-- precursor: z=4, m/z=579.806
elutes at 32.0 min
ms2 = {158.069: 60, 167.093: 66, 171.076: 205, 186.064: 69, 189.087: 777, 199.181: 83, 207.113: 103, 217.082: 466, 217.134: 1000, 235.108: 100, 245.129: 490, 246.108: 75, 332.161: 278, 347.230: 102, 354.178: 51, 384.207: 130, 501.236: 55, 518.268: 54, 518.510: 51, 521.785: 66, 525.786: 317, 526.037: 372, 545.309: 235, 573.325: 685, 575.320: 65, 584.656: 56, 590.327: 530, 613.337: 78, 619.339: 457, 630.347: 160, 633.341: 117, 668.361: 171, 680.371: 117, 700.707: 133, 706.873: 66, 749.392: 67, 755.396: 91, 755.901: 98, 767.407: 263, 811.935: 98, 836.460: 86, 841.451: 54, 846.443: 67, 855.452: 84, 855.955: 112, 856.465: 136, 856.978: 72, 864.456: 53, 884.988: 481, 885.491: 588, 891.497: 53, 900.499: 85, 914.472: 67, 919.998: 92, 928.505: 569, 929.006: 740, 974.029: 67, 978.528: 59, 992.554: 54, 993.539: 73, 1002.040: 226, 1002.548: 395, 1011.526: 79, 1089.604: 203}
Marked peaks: a2 (189.087), int. FS-CO (207.113), b2 (217.082), int. PF-CO (217.134), int. FS (235.108), int. PF (245.129), int. PFS (332.161), y3 (347.230), y6 2+ (384.207), y18 4+ (525.786), y18 4+ iso1 (526.037), y9 2+ (545.309), y5 (573.325), y15 3+ (590.327), y16 3+ (619.339), y17 3+ (668.361), int. PSLRPE (680.371), y18 3+ (700.707), y6-H2O (749.392), y6 (767.407), y14 2+ (836.460), y15 2+ (884.988), y15 2+ iso1 (885.491), y16-NH3 2+ (919.998), y16 2+ (928.505), y16 2+ iso1 (929.006), y8 (992.554), y17 2+ (1002.040), y17 2+ iso1 (1002.548), y9 (1089.604)
Sequences that fit: {"SEPFSPSLRPEPPKH[Carbamidomethyl]PESIK": 0.40, "SEPFSPSLRPEPPKHPE[Carbamidomethyl]SIK": 0.35}
Localization is not certain.
Measured neutral mass: 2315.195 Da

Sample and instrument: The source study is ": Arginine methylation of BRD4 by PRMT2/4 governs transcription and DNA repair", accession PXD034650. The biological material was derived from Homo sapiens. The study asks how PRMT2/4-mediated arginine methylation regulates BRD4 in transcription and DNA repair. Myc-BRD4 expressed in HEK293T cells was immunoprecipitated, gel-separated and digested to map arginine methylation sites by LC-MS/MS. Sample conditions: strain: HEK293T; material: Myc-BRD4 immunoprecipitate gel band; genotype: overexpression of Myc-BRD4. The enzyme used for digestion was trypsin. Mass spectrometer Orbitrap Fusion Lumos, fragmentation HCD.